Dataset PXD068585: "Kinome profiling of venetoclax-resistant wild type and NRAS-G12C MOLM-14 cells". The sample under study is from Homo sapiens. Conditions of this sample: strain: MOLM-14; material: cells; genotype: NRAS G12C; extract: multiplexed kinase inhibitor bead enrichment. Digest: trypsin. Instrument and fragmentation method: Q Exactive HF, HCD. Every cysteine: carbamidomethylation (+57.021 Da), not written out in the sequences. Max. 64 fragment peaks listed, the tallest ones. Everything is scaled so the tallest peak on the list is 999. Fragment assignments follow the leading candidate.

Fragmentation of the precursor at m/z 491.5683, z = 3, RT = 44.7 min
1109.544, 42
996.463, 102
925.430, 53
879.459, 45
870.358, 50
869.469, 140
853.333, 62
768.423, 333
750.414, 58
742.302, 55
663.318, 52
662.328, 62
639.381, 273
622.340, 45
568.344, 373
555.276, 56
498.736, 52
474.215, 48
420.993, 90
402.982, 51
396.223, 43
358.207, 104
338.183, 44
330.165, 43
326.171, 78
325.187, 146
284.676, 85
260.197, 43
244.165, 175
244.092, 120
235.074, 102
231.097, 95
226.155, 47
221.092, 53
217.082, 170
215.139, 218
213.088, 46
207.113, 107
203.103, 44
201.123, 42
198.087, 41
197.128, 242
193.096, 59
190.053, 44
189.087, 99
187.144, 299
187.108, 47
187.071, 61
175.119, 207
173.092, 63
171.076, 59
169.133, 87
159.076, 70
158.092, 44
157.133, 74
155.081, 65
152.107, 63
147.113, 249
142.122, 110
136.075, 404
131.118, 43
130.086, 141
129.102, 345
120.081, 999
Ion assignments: 120.081 is F immonium, 129.102 is y(1)-H2O, 130.086 is y(1)-NH3, 136.075 is Y immonium, 147.113 is y(1), 207.113 is a(2), 330.165 is int SEL, 498.736 is y(8)²⁺, 555.276 is y(9)²⁺, 663.318 is y(11)²⁺, 925.430 is y(7), 996.463 is y(8), 1109.544 is y(9)
Hits:
  FSELAEDKENYK: 85%
PTMs: none
Chemical formula: C65H97N15O24
Calculated monoisotopic mass: 1471.6831 Da
Precursor error: -0.0 ppm
Backbone bonds with an ion: 5 of 11
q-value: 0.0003
Protein's organism: Homo sapiens
Neutral mass: 1471.683 Da
Specificity: one end was not made by the enzyme
Order not fixed by the main ion series: S2-E3, E6-Y11